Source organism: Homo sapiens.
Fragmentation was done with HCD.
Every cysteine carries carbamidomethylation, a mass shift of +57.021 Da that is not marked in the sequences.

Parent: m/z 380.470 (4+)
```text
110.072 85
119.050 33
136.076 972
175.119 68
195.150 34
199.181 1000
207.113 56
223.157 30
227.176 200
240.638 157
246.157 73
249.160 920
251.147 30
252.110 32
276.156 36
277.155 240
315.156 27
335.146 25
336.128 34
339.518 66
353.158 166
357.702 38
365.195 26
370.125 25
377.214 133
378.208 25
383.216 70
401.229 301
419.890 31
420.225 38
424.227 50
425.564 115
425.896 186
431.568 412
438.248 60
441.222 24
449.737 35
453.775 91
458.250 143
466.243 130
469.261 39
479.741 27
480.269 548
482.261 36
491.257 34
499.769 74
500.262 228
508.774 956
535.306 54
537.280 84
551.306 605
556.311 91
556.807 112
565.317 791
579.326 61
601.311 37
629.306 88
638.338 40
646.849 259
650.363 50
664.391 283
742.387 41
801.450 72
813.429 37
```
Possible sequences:
1. LIYLTNHIAPHAR [very strong, 99%]
Calculated monoisotopic mass: 1517.8467 Da
Bonds covered: 12 of 12
Species: Homo sapiens
Neutral mass: 1517.851 Da
Stretches of unproven order: none
Peak annotations: 110.07 [imm(H)] | 136.08 [imm(Y)] | 175.12 [y1] | 199.18 [a2] | 227.18 [b2] | 240.64 [y4²⁺] | 246.16 [y2] | 249.16 [internal IY-CO] | 252.11 [internal NH] | 276.16 [y5²⁺] | 277.16 [internal IY] | 335.15 [internal TNH-H2O] | 339.52 [y9³⁺] | 353.16 [internal TNH] | 365.20 [internal NHI] | 377.21 [y10³⁺] | 383.22 [y3] | 401.23 [y7²⁺] | 431.57 [y11³⁺] | 449.74 [y8-NH3²⁺] | 458.25 [y8²⁺] | 466.24 [internal LTNH] | 469.26 [y12³⁺] | 480.27 [y4] | 499.77 [y9-H2O²⁺] | 500.26 [y9-NH3²⁺] | 508.77 [y9²⁺] | 551.31 [y5] | 556.31 [y10-H2O²⁺] | 556.81 [y10-NH3²⁺] | 565.32 [y10²⁺] | 638.34 [y11-NH3²⁺] | 646.85 [y11²⁺] | 664.39 [y6] | 801.45 [y7]